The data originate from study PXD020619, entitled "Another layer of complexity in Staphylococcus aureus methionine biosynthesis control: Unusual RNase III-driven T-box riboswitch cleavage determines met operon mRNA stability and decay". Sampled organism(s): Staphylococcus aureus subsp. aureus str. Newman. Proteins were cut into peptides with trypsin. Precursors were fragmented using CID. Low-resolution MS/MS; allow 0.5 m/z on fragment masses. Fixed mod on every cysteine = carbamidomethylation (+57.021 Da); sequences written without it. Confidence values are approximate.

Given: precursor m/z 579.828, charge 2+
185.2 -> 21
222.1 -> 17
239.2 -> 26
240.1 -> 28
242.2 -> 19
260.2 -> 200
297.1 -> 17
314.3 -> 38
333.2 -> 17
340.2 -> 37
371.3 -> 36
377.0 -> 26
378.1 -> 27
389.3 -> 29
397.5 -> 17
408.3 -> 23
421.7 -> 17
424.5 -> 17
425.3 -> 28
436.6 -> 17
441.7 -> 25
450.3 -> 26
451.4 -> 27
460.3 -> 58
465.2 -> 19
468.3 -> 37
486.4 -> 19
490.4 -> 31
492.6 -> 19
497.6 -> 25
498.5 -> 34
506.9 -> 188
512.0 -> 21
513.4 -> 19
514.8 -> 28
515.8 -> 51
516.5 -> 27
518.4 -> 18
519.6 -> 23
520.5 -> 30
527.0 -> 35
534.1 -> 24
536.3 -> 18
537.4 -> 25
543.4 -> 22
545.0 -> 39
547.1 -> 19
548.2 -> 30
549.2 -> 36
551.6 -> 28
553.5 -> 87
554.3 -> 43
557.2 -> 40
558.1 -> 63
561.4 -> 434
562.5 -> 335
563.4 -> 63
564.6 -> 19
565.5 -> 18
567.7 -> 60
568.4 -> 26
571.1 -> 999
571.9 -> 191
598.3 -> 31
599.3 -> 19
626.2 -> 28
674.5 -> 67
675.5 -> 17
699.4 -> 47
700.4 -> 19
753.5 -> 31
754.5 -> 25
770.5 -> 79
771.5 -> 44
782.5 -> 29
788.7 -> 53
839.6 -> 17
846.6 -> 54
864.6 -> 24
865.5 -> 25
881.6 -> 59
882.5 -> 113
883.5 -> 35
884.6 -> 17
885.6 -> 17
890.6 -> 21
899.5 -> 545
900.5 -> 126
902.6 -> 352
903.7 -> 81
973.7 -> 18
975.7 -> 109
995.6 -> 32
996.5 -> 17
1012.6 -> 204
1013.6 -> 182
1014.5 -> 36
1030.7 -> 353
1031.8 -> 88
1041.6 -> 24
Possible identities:
1. KQNNITAEIK - high
Chemical formula: C49H87N15O17
Calculated monoisotopic mass: 1157.6404 Da
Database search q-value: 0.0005
From protein: D-alanine--D-alanine ligase (ddl, A6QIS7)
Residues: 51-60
Measured neutral mass: 1157.641 Da
Order not shown by the fragments: none
Annotated peaks: 260.2 -> y2, 389.3 -> y3, 460.3 -> y4, 561.4 -> y5, 674.5 -> y6, 902.6 -> y8, 1030.7 -> y9, 598.3 -> b5, 699.4 -> b6, 899.5 -> b8, 1012.6 -> b9, 543.4 -> y5-H2O, 239.2 -> b2-H2O, 240.1 -> b2-NH3, 468.3 -> b4-NH3, 753.5 -> b7-NH3, 881.6 -> b8-H2O, 882.5 -> b8-NH3, 995.6 -> b9-NH3, 506.9 -> b9++ or y9-H2O++, 571.1 -> p-H2O++, 675.5 -> y6 M+1, 700.4 -> b6 M+1, 883.5 -> b8-NH3 M+1, 900.5 -> b8 M+1, 903.7 -> y8 M+1, 996.5 -> b9-NH3 M+1, 1031.8 -> y9 M+1